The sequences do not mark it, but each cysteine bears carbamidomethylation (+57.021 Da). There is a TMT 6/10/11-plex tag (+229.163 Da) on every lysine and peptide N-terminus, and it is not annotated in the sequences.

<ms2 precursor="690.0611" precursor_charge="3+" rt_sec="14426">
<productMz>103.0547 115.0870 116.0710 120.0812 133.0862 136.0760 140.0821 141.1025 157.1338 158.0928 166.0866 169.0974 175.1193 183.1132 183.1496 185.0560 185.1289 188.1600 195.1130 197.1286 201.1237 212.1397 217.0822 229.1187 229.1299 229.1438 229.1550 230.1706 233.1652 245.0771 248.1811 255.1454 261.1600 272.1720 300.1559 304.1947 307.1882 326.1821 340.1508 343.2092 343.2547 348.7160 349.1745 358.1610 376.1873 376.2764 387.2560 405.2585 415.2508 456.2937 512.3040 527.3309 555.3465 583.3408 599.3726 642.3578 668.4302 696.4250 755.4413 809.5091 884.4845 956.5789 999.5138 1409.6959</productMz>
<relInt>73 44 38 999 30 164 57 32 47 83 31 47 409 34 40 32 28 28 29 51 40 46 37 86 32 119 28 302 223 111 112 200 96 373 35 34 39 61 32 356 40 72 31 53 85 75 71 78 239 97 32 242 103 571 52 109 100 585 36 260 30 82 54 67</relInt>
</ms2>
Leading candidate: NAPAIIFIDEIDAIAPR (firm)
Modified residues: only the fixed ones
Molecular formula: C92[13C]4H155N22[15N]O27
Mass error: +2.3 ppm
Share of listed intensity explained: 81%
Cleavages seen: 15 of 16
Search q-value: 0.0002
Measured neutral mass: 2067.161 Da
Residues whose order the peaks leave open: N1-A2
Matched peaks: 175.1193: y1, 272.1720: y2, 343.2092: y3, 456.2937: y4, 527.3309: y5, 642.3578: y6, 755.4413: y7, 884.4845: y8, 999.5138: y9, 415.2508: b2, 512.3040: b3, 583.3408: b4, 696.4250: b5, 809.5091: b6, 956.5789: b7, 158.0928: y1-NH3, 255.1454: y2-NH3, 326.1821: y3-NH3, 387.2560: a2, 555.3465: a4, 668.4302: a5, 141.1025: int. AP-CO, 157.1338: int. AI-CO, 169.0974: int. AP, 185.1289: int. AI, 201.1237: int. ID-CO, 217.0822: int. DE-CO, 229.1187: int. ID, 233.1652: int. IF-CO, 245.0771: int. DE, 261.1600: int. IF, 300.1559: int. IDA, 340.1508: int. IDE-H2O, 358.1610: int. IDE, 376.1873: int. FID, 120.0812: immonium F, 230.1706: intact tag

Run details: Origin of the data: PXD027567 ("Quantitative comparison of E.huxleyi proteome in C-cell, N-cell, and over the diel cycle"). The material is from Emiliania huxleyi. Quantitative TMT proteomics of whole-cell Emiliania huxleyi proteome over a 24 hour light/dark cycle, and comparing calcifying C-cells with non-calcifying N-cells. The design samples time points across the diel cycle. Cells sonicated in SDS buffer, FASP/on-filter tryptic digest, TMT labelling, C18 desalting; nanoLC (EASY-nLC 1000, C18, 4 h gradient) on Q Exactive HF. Proteins were digested with trypsin. Spectra were acquired by HCD fragmentation; the instrument was Q Exactive HF.